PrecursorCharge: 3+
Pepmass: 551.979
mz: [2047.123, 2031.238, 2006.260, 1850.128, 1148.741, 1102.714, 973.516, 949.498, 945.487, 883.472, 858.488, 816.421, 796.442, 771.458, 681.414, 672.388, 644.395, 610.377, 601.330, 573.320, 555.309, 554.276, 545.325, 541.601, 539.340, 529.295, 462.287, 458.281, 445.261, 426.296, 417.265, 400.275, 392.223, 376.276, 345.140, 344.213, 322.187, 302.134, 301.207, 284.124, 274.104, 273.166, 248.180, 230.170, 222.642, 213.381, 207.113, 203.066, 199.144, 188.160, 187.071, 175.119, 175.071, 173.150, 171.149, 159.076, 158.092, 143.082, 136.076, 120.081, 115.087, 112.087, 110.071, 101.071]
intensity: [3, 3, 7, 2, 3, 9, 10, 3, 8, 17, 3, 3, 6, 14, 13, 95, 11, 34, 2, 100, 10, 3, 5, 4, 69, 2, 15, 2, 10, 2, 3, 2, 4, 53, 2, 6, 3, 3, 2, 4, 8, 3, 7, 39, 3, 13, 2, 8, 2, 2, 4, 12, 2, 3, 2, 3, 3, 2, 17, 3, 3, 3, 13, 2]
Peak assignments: 573.320 b3+ | 672.388 b4+ | 539.340 y2+ | 376.276 y1+ | 230.170 whole tag | 610.377 y3+ | 883.472 y6+ | 136.076 immonium Y | 771.458 b5+ | 681.414 y4+ | 644.395 a4+ | 445.261 b2+ | 973.516 b7+ | 555.309 b3-H2O+ | 274.104 internal-SDA | 203.066 internal-SD | 796.442 y5+ | 344.213 b1+ | 545.325 a3+ | 284.124 internal-VSD-H2O | 187.071 internal-DA | 115.087 internal-AA-CO | 417.265 a2+ | 302.134 internal-VSD | 858.488 b6+ | 159.076 internal-DA-CO | 171.149 internal-VV-CO | 101.071 immonium Q | 345.140 internal-SDAA | 143.082 internal-AA | 199.144 internal-VV | 175.071 internal-SD-CO
Shortlist:
1) [+229.1629]-NTQVVSDAAYK[+229.1629] 99%
Mods: a TMT 6/10/11-plex tag on the N-terminus and a TMT 6/10/11-plex tag on K11 | Formula: C67[13C]8H122N16[15N]2O23 | Matched intensity: 79% | Cleavages seen: 10 of 10 | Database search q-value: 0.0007 | Species: Homo sapiens | Measured neutral mass: 1652.915 Da

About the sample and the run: Sample source (organism): Homo sapiens. Experimental condition: material: esophageal biopsy; multiplexed: Barrett's esophagus, paired adjacent normal and non-Barrett's control biopsies. Proteolysis was carried out with trypsin. The instrument in this experiment was Q Exactive HF-X. Fragment m/z values are singly charged equivalents where a charge could be assigned, and as recorded otherwise.